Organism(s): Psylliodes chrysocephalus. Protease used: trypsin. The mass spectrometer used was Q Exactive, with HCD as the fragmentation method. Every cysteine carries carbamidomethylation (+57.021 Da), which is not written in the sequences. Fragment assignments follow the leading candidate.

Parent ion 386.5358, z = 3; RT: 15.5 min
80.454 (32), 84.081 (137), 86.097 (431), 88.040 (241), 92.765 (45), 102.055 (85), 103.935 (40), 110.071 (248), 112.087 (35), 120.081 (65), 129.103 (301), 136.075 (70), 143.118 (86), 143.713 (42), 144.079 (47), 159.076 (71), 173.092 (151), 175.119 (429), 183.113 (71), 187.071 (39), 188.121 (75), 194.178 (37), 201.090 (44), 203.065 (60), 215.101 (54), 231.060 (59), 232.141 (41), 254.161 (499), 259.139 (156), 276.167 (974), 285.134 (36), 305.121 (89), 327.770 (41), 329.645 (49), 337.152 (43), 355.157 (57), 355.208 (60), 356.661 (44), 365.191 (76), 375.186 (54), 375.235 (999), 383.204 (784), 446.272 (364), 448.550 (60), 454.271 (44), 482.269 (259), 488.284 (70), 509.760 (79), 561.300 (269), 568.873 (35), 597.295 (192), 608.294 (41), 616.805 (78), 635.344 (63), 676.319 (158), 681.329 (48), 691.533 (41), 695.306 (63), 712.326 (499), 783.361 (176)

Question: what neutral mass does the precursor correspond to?
1156.586 Da, which is the difference m/z − 1.00728 multiplied by 3.

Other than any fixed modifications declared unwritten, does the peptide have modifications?
No modifications to list.

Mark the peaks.
mz,ion
88.040,imm D
102.055,imm E
112.087,imm R-NH3
159.076,internal-DA-CO
175.119,y1
187.071,internal-DA
188.121,y3++
203.065,internal-DD-CO
215.101,internal-VD
231.060,internal-DD
254.161,b2
259.139,y2-NH3
276.167,y2
355.208,a3
365.191,b3-H2O
375.235,y3
383.204,b3
446.272,y4
482.269,b4
561.300,y5
597.295,b5
676.319,y6
695.306,b6-NH3
712.326,b6
783.361,b7

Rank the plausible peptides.
RPEVDDAVTR (99%)

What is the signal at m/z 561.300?
The ion y5 gives the peak at m/z 561.300; it corresponds to the last 5 residues (DAVTR), charge 1+.